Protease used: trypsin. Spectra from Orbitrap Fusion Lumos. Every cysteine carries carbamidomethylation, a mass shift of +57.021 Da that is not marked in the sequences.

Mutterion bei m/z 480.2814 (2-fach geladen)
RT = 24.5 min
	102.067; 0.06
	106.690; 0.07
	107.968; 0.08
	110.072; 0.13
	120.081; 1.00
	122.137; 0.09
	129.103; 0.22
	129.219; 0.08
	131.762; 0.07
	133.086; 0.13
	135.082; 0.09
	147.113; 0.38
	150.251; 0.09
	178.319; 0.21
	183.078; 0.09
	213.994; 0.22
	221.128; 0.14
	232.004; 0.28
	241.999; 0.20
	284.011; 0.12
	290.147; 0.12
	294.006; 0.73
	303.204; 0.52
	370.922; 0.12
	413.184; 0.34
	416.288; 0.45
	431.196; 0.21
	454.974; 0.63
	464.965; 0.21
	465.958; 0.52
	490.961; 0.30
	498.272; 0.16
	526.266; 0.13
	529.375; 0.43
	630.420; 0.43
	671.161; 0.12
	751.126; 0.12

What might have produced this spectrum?
(pyro)-QAFTLLGVK (confident)

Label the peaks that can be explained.
120.081 = imm F, 129.103 = y1-H2O, 147.113 = y1, 183.078 = b2, 303.204 = y3, 413.184 = b4-H2O, 416.288 = y4, 431.196 = b4, 526.266 = b5-H2O, 529.375 = y5, 630.420 = y6

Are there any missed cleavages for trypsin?
None present.

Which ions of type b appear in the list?
b2 and b4.

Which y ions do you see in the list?
y1, y3, y4, y5 and y6.

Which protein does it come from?
Unconventional myosin-Vb (MYO5B, Q9ULV0), residues 310 to 318.